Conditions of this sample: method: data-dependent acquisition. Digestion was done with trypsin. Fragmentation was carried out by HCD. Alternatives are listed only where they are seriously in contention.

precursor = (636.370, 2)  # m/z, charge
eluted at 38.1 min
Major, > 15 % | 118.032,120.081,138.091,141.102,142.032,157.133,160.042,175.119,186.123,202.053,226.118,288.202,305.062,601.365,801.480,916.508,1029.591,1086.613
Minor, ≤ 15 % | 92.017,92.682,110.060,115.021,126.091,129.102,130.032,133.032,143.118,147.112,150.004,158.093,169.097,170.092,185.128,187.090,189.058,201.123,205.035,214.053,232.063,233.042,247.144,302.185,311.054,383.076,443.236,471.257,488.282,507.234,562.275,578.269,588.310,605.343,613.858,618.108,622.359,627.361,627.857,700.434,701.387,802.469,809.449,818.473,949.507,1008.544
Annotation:
175.119  y1
288.202  y2
488.282  y4
601.365  y5
700.434  y6
801.480  y7
916.508  y8
1029.591  y9
1086.613  y10
186.123  b1
471.257  b4
158.093  y1-NH3
226.118  b2-NH3
627.361  precursor-H2O++
627.857  precursor-NH3++
Peptide: (+57.02)-KGIDTVLAELR (fair, 75%); K(+57.02)GIDTVLAELR (speculative, 15%)
Precursor neutral mass: 1270.725 Da